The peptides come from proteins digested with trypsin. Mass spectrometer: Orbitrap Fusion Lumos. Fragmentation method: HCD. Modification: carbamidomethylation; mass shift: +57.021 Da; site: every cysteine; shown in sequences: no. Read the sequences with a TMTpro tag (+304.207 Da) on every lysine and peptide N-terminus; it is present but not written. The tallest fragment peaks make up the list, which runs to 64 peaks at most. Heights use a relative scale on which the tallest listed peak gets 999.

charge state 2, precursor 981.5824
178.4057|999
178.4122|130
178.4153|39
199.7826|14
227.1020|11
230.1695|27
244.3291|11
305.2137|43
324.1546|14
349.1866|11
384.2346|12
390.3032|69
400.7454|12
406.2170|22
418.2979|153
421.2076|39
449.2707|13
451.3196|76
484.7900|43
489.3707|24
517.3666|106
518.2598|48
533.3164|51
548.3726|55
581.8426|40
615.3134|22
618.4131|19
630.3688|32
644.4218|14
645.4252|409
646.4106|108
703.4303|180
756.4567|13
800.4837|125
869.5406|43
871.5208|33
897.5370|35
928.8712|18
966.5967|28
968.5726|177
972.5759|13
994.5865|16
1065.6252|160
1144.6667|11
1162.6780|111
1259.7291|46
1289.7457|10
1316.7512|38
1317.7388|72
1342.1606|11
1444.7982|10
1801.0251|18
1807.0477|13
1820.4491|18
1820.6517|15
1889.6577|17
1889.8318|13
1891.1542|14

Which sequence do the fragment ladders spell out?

Neutral mass 1961.150 Da (precursor m/z 981.5824, 2+).

We read the y series from the C-terminus, starting from water plus a proton (19.018):
y1 451.3196: +432.3018 = K(+304.21)
y2 548.3726: +97.0530 = P
y3 645.4252: +97.0526 = P
y5 871.5208: +226.0956 = perhaps E + P (order unknown)
y6 968.5726: +97.0518 = P
y7 1065.6252: +97.0526 = P
y8 1162.6780: +97.0528 = P
y9 1259.7291: +97.0511 = P
y10 1316.7512: +57.0221 = G
Step from the final y ion to the whole peptide (MH+): 645.41 = residues not identified by this step

The b ladder begins at 1.007 (a proton) and is read from the N-terminus:
b1 418.2979: +417.2906 = L/I with the terminal +304.21
b2 517.3666: +99.0687 = V
b3 646.4106: +129.0440 = E
b4 703.4303: +57.0197 = G
b5 800.4837: +97.0534 = P
b6 897.5370: +97.0533 = P
b7 994.5865: +97.0495 = P
b ion 1317.7388: +323.1523 = perhaps H + W (order unknown)
MH+ minus water minus the last b ion: 626.41 = residues not identified by this step

What the steps support is LVEGPPPP<226.0956>PPK; they leave the rest open. Any L could be I.

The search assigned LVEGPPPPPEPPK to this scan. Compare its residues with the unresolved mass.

- PE: calculated 226.095, observed 226.0956
The whole peptide comes to 1961.148 Da, against 1961.150 measured.

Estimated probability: 0.99
Fragment annotation: 451.3196 -> y1 | 548.3726 -> y2 | 645.4252 -> y3 | 871.5208 -> y5 | 968.5726 -> y6 | 484.7900 -> y6++ | 1065.6252 -> y7 | 533.3164 -> y7++ | 1162.6780 -> y8 | 581.8426 -> y8++ | 1259.7291 -> y9 | 630.3688 -> y9++ | 1316.7512 -> y10 | 418.2979 -> b1 | 517.3666 -> b2 | 646.4106 -> b3 | 703.4303 -> b4 | 800.4837 -> b5 | 897.5370 -> b6 | 994.5865 -> b7 | 1317.7388 -> b10 | 756.4567 -> y4-H2O | 1144.6667 -> y8-H2O | 390.3032 -> a1 | 489.3707 -> a2 | 618.4131 -> a3 | 869.5406 -> a6 | 966.5967 -> a7 | 1289.7457 -> a10 | 972.5759 -> precursor-H2O++ | 227.1020 -> int(PE) | 324.1546 -> int(PPE) | 349.1866 -> int(GPPP) | 421.2076 -> int(PPPE) | 518.2598 -> int(PPPPE) | 615.3134 -> int(PPPPPE) | 305.2137 -> tag ion